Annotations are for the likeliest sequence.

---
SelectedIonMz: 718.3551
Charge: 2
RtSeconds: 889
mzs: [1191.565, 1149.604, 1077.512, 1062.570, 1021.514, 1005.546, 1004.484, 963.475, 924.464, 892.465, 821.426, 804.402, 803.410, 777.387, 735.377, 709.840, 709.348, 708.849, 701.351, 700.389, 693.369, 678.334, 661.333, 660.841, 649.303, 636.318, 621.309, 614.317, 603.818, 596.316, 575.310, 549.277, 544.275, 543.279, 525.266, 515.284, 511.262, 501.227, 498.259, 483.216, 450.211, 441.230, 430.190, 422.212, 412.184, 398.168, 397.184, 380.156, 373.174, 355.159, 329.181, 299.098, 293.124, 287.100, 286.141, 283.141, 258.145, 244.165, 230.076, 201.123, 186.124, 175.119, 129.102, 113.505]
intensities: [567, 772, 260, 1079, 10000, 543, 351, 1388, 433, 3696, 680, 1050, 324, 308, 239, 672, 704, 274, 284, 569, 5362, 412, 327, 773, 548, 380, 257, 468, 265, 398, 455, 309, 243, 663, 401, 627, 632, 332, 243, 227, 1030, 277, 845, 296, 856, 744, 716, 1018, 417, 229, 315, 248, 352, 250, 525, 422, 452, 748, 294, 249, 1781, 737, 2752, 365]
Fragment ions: 175.119 is y1+ +R | 549.277 is y4+ +MKD | 678.334 is y5+ +E | 777.387 is y6+ +V | 924.464 is y7+ +F | 1021.514 is y8+ +P | 511.262 is y8++ | 1149.604 is y9+ +K | 575.310 is y9++ | 603.818 is y10++ +G | 660.841 is y11++ +N | 230.076 is b2+ +DN | 287.100 is b3+ +G | 1004.484 is y8-NH3+ | 397.184 is b4-H2O+ | 398.168 is b4-NH3+ | 501.227 is b9-NH3++ | 709.348 is p-H2O++ | 709.840 is p-NH3++
Interpretation: DNGKPFVEMKDR
Assignment confidence: confident, 99%
Other contenders: none in contention
Modified residues: none
Monoisotopic mass: 1434.6925 Da
Precursor error: +2.2 ppm
Residues the ladder does not order: M9-D11
Likely also present: GDLSGIAQPSAGHPK (2+), giving 244.165 is y2+ | 286.141 is b3+ | 373.174 is b4+ | 430.190 is b5+ | 543.279 is b6+ | 596.316 is y6+ | 614.317 is b7+ | 693.369 is y7+ | 821.426 is y8+ | 892.465 is y9+ | 1005.546 is y10+ | 1062.570 is y11+

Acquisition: Species in the dataset: Cellulophaga lytica and Pseudosulfitobacter pseudonitzschiae. Recorded for this sample: material: cells from agar colonies; medium: RMAR agar (1.2% agar). Enzymatic digestion was performed using trypsin. MS/MS on Orbitrap Exploris 480, fragmentation by HCD.